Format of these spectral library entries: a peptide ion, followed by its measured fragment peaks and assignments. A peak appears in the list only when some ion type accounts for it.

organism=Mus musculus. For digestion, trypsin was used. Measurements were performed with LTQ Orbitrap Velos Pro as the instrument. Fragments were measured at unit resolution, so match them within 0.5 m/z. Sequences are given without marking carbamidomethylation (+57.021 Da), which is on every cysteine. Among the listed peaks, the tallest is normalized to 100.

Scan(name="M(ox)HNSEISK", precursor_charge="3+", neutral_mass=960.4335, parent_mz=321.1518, MZ=[110.04, 147.11, 234.12, 243.53, 257.05, 273.10, 282.29, 285.06, 308.15, 315.16, 347.22, 399.15, 400.27, 407.74, 476.28, 477.46, 615.28, 616.31], rel_int=[4, 4, 34, 10, 4, 10, 13, 29, 87, 19, 100, 10, 2, 3, 5, 2, 11, 3], ann=["imm H", "y1", "y2", "b4++", "a2", "y5-H2O++", "y5++", "b2", "b5++", "precursor-H2O+++", "y3", "b3", "b3 isotope", "y7++", "y4", "y4 isotope", "b5", "b5 isotope"])
Estimated confidence: 0.99